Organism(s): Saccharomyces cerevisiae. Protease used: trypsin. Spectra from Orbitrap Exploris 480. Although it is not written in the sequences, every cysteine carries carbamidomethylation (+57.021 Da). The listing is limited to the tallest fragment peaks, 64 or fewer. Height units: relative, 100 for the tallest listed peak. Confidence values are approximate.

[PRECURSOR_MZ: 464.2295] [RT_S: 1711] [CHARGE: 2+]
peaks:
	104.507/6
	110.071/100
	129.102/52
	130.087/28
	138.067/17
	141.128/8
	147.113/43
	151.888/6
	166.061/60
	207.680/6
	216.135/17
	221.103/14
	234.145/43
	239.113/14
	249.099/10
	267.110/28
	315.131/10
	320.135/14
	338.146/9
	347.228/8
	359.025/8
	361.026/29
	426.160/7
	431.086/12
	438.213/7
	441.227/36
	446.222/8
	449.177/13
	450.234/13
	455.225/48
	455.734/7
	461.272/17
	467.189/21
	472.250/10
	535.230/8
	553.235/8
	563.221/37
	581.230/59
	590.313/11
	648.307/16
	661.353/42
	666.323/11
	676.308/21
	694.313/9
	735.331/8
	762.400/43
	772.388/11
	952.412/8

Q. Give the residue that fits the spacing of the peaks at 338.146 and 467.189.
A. Gap 129.043: glutamate (E), residue mass 129.043.

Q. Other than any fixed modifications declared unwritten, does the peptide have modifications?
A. Yes, modified as follows: formylation on the N-terminus.

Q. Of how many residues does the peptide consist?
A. 8 residues in total.

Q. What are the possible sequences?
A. (+27.99)-HTAENLSK 0.90

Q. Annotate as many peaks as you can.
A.
110.071	immonium H
166.061	b1
581.230	b5
129.102	y1-H2O
455.225	p-H2O++
147.113	y1
762.400	y7
234.145	y2
661.353	y6
563.221	b5-H2O
130.087	y1-NH3
267.110	b2
676.308	b6-H2O
467.189	b4
461.272	y4
138.067	a1
216.135	y2-H2O
239.113	a2
320.135	b3-H2O
449.177	b4-H2O
666.323	a6
590.313	y5
315.131	int. AEN
249.099	b2-H2O
338.146	b3
694.313	b6
553.235	a5
347.228	y3

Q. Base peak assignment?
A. The signal at m/z 110.071 is annotated immonium H: the immonium ion of histidine.

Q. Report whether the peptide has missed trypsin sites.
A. No site was missed.

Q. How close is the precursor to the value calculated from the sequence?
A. The calculated m/z is 464.2302, so the error is -1.4 ppm.

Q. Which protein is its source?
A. Mitochondrial metalloendopeptidase OMA1 (OMA1, P36163), residues 212 to 219.